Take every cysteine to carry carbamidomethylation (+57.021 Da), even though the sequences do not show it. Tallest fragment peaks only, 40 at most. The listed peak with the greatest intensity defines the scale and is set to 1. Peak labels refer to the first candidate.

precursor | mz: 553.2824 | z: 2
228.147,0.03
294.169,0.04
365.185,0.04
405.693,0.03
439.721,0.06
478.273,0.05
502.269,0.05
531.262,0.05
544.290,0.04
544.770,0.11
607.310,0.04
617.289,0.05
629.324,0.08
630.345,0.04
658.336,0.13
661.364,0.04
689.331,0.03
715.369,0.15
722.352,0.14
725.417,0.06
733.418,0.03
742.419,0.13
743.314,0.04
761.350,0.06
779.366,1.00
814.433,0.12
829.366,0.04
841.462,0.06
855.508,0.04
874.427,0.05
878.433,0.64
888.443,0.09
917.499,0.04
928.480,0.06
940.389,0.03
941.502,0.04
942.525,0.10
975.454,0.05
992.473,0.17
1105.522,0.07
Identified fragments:
365.185 → y3
439.721 → y8^2
478.273 → y4
544.290 → p-18^2
544.770 → p-17^2
607.310 → y5
715.369 → y7-64
722.352 → y6
761.350 → y7-18
779.366 → y7
814.433 → y8-64
878.433 → y8
928.480 → y9-64
975.454 → y9-17
992.473 → y9
Sequence: LNVGDELAM[Oxidation]K
Conf.: 0.99
Modified residues: oxidation on M9
Molecular formula: C46H80N12O17S
Theoretical neutral mass: 1104.5485 Da
Error: +1.6 ppm
Matched intensity: 66%
Cleavages seen: 7 of 9
Residues whose order the peaks leave open: A8-K10

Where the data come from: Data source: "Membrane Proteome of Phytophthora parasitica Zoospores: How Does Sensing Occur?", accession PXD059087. The biological source of the sample is Phytophthora nicotianae. Experimental condition: material: zoospore flagella membrane fraction; time: zoospore stage; medium: V8 liquid medium, then 2% water agar for 7 days, zoospores released in water; extract: membrane-enriched (Mem-PER), SDS-PAGE gel band in-gel tryptic digest. Enzymatic digestion was performed using trypsin. Mass spectrometer used: timsTOF Pro.